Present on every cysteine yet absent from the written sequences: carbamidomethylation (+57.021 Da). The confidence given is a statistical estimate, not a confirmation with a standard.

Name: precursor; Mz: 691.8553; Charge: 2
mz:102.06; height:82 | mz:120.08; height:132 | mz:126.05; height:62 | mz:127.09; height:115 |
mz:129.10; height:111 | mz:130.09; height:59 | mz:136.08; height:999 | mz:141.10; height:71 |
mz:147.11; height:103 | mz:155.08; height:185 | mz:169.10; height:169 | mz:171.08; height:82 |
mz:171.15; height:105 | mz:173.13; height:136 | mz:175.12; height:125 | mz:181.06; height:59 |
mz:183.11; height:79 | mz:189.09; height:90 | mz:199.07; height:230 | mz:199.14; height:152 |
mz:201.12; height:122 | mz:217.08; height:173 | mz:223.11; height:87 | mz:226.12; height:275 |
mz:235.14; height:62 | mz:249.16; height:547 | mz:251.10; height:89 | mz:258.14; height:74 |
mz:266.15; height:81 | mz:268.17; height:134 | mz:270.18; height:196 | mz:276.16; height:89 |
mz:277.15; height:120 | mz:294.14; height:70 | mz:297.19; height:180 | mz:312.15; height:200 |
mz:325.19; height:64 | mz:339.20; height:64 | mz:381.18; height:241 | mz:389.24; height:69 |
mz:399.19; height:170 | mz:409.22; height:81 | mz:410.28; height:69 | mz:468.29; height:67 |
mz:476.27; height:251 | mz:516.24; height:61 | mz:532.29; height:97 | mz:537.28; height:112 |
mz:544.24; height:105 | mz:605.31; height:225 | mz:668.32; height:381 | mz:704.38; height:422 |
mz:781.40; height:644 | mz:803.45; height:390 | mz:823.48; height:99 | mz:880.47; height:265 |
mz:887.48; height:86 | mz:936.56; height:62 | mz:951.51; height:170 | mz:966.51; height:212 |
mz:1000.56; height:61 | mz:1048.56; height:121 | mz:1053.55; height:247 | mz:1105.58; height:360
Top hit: ESLSYVVESLEK
Conf.: firm, 99%
Monoisotopic mass: 1381.6977 Da
Error: -1.2 ppm
Intensity explained: 39%
Cleavages seen: 10 of 11
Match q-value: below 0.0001
Species: Dicentrarchus labrax
Order taken from the database: E1-S2
Interpreted peaks:
- a1, 102.06
- y1-H2O, 129.10
- y1-NH3, 130.09
- Y immonium, 136.08
- y1, 147.11
- a2, 189.09
- b2-H2O, 199.07
- b2, 217.08
- y2-H2O, 258.14
- y2, 276.16
- b3-H2O, 312.15
- y3, 389.24
- b4-H2O, 399.19
- y4, 476.27
- y5, 605.31
- y6, 704.38
- y7, 803.45
- y8, 966.51
- y9, 1053.55
Likely interfering peptide: YLGPAVLMQAYR (2+), giving y1 175.12, b2 277.15, y3 409.22, y4 537.28, y5 668.32, y6 781.40, y7 880.47, y8 951.51, y9 1048.56, y10 1105.58

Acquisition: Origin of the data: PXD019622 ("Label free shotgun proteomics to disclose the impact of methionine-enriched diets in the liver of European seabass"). Sample origin: Dicentrarchus labrax. Sample details: material: liver; time: 85 days of feeding. The proteins had been digested by trypsin. For these measurements the instrument was Q Exactive.